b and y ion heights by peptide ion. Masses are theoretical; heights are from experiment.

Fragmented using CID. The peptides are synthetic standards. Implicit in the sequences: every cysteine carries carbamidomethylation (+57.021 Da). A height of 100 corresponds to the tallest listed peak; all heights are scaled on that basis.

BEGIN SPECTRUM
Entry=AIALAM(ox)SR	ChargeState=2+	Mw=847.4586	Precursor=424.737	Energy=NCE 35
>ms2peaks
175.119/9.0[y1] 185.128/32.0[b2] 256.166/22.0[b3]
262.151/6.0[y2] 297.157/2.0[y5(2+)] 332.676/27.0[y6(2+)]
369.250/25.0[b4] 389.218/7.0[y7(2+)] 409.186/20.0[y3]
440.287/7.0[b5] 480.223/50.0[y4] 587.322/5.0[b6]
593.308/27.0[y5] 664.345/100.0[y6] 674.354/3.0[b7]
END SPECTRUM

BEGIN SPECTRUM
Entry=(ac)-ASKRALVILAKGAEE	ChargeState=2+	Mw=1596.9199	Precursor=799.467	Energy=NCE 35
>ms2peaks
384.740/2.0[b7(2+)] 405.162/2.0[y4] 441.282/7.0[b8(2+)]
485.283/5.0[b4] 497.824/4.0[b9(2+)] 533.257/39.0[y5]
556.320/5.0[b5] 597.390/29.0[b11(2+)] 604.294/31.0[y6]
625.901/31.0[b12(2+)] 635.380/3.0[y12(2+)] 661.419/55.0[b13(2+)]
669.404/18.0[b6] 699.427/4.0[y13(2+)] 717.378/35.0[y7]
725.941/100.0[b14(2+)] 742.943/6.0[y14(2+)] 768.473/37.0[b7]
830.462/16.0[y8] 881.557/45.0[b8] 929.530/6.0[y9]
994.641/59.0[b9] 1042.614/1.0[y10] 1065.678/70.0[b10]
1113.651/3.0[y11] 1193.773/16.0[b11] 1250.794/1.0[b12]
1269.753/2.0[y12]
END SPECTRUM

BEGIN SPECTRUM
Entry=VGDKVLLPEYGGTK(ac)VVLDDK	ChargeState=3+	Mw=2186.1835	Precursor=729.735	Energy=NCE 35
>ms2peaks
262.140/15.0[y2] 272.124/4.0[b3] 295.163/3.0[y5(2+)]
306.689/2.0[b6(2+)] 363.231/3.0[b7(2+)] 377.167/63.0[y3]
400.219/6.0[b4] 429.750/9.0[y7(2+)] 476.279/13.0[b9(2+)]
480.274/9.0[y8(2+)] 490.251/61.0[y4] 499.287/19.0[b5]
508.785/12.0[y9(2+)] 537.295/21.0[y10(2+)] 557.811/13.0[b10(2+)]
586.322/21.0[b11(2+)] 589.319/52.0[y5] 612.372/37.0[b6]
614.832/10.0[b12(2+)] 618.827/41.0[y11(2+)] 665.356/26.0[b13(2+)]
683.348/9.0[y12(2+)] 688.388/41.0[y6] 725.456/14.0[b7]
750.409/20.0[b14(2+)] 788.417/24.0[y14(2+)] 799.943/24.0[b15(2+)]
822.508/6.0[b8] 844.959/14.0[y15(2+)] 849.477/63.0[b16(2+)]
858.493/29.0[y7] 894.493/7.0[y16(2+)] 906.019/100.0[b17(2+)]
951.551/61.0[b9] 958.541/6.0[y17(2+)] 959.541/12.0[y8]
963.533/47.0[b18(2+)] 1016.562/23.0[y9] 1021.046/42.0[b19(2+)]
1044.565/15.0[y19(2+)] 1073.584/35.0[y10] 1114.614/23.0[b10]
1171.636/13.0[b11] 1228.657/3.0[b12] 1236.647/13.0[y11]
1329.705/3.0[b13] 1365.690/2.0[y12]
END SPECTRUM

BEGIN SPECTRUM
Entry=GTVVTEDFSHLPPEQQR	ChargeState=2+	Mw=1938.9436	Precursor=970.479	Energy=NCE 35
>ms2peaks
431.236/2.0[y3] 657.331/4.0[y5] 754.384/100.0[y6]
755.365/27.0[b14(2+)] 792.376/3.0[y13(2+)] 841.910/3.0[y14(2+)]
849.399/1.0[b8] 867.468/12.0[y7] 891.444/1.0[y15(2+)]
936.431/1.0[b9] 1004.527/6.0[y8] 1073.490/11.0[b10]
1091.559/6.0[y9] 1186.574/66.0[b11] 1238.628/7.0[y10]
1283.627/2.0[b12] 1353.655/2.0[y11] 1509.722/1.0[b14]
1583.745/2.0[y13] 1765.839/1.0[b16]
END SPECTRUM

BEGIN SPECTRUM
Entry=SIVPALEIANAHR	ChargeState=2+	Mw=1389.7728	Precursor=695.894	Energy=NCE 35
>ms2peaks
201.123/1.0[b2] 300.192/3.0[b3] 312.178/2.0[y2]
383.215/3.0[y3] 462.257/2.0[y8(2+)] 468.282/2.0[b5]
497.258/6.0[y4] 497.775/2.0[y9(2+)] 546.301/100.0[y10(2+)]
568.295/7.0[y5] 581.366/6.0[b6] 595.836/24.0[y11(2+)]
608.838/2.0[b12(2+)] 652.378/6.0[y12(2+)] 681.379/6.0[y6]
710.408/1.0[b7] 810.422/7.0[y7] 823.492/2.0[b8]
894.529/1.0[b9] 923.506/3.0[y8] 994.543/2.0[y9]
1079.609/1.0[b11] 1091.596/24.0[y10] 1216.668/2.0[b12]
END SPECTRUM

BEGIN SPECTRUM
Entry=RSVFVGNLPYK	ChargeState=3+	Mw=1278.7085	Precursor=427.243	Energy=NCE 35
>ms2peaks
147.113/4.0[y1] 172.108/2.0[b3(2+)] 244.140/2.0[b2]
245.642/8.0[b4(2+)] 260.660/4.0[y4(2+)] 295.176/51.0[b5(2+)]
310.176/4.0[y2] 317.682/8.0[y5(2+)] 323.687/27.0[b6(2+)]
343.209/18.0[b3] 346.192/28.0[y6(2+)] 380.709/12.0[b7(2+)]
395.727/38.0[y7(2+)] 407.229/38.0[y3] 437.251/33.0[b8(2+)]
469.261/2.0[y8(2+)] 485.777/4.0[b9(2+)] 490.277/100.0[b4]
518.795/2.0[y9(2+)] 520.313/10.0[y4] 567.309/6.0[b10(2+)]
589.346/23.0[b5] 634.356/17.0[y5] 646.367/5.0[b6]
691.377/80.0[y6] 760.410/8.0[b7] 790.446/11.0[y7]
873.494/1.0[b8]
END SPECTRUM

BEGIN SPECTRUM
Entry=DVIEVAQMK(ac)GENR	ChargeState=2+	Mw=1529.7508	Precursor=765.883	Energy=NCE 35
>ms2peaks
289.162/12.0[y2] 328.187/4.0[b3] 418.204/11.0[y3]
452.719/1.0[y7(2+)] 457.229/16.0[b4] 475.226/100.0[y4]
488.237/9.0[y8(2+)] 528.773/3.0[b9(2+)] 537.772/4.0[y9(2+)]
556.298/15.0[b5] 557.284/4.0[b10(2+)] 602.293/6.0[y10(2+)]
621.805/1.0[b11(2+)] 627.335/25.0[b6] 645.331/42.0[y5]
658.835/11.0[y11(2+)] 678.827/2.0[b12(2+)] 755.393/14.0[b7]
776.372/27.0[y6] 886.434/37.0[b8] 904.431/32.0[y7]
975.468/36.0[y8] 1056.539/95.0[b9] 1074.536/14.0[y9]
1113.561/12.0[b10] 1203.579/9.0[y10] 1242.604/27.0[b11]
1356.646/8.0[b12]
END SPECTRUM

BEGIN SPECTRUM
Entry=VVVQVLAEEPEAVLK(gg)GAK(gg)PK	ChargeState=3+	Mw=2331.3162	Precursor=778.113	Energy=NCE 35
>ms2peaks
244.166/6.0[y2] 298.213/7.0[b3] 307.685/2.0[y5(2+)]
426.271/17.0[b4] 428.754/4.0[y6(2+)] 485.296/4.0[y7(2+)]
486.303/11.0[y3] 525.340/26.0[b5] 534.830/3.0[y8(2+)]
557.341/4.0[y4] 570.348/4.0[y9(2+)] 614.362/19.0[y5]
634.870/1.0[y10(2+)] 638.424/20.0[b6] 683.396/23.0[y11(2+)]
709.461/15.0[b7] 747.917/26.0[y12(2+)] 812.439/100.0[y13(2+)]
838.503/9.0[b8] 847.957/82.0[y14(2+)] 856.500/7.0[y6]
859.988/1.0[b15(2+)] 888.499/3.0[b16(2+)] 904.499/93.0[y15(2+)]
924.017/3.0[b17(2+)] 954.033/66.0[y16(2+)] 967.546/7.0[b9]
969.584/5.0[y7] 1018.063/67.0[y17(2+)] 1045.086/8.0[b18(2+)]
1067.597/78.0[y18(2+)] 1068.652/23.0[y8] 1093.613/2.0[b19(2+)]
1117.131/2.0[y19(2+)] 1139.690/2.0[y9] 1264.678/2.0[b12]
1363.747/1.0[b13] 1365.785/4.0[y11] 1476.831/1.0[b14]
END SPECTRUM

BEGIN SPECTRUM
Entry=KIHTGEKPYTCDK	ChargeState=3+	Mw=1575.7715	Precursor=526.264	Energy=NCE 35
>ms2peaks
240.650/4.0[b4(2+)] 242.186/6.0[b2] 262.140/2.0[y2]
379.245/12.0[b3] 392.171/52.0[y6(2+)] 397.730/30.0[b7(2+)]
422.170/3.0[y3] 446.256/18.0[b8(2+)] 456.218/8.0[y7(2+)]
480.293/4.0[b4] 520.740/77.0[y8(2+)] 537.314/2.0[b5]
549.250/13.0[y9(2+)] 578.311/2.0[b10(2+)] 599.774/37.0[y10(2+)]
658.327/3.0[b11(2+)] 666.357/19.0[b6] 668.304/98.0[y11(2+)]
686.281/11.0[y5] 715.840/24.0[b12(2+)] 724.846/100.0[y12(2+)]
783.334/62.0[y6] 794.452/26.0[b7] 1097.493/2.0[y9]
1198.541/2.0[y10]
END SPECTRUM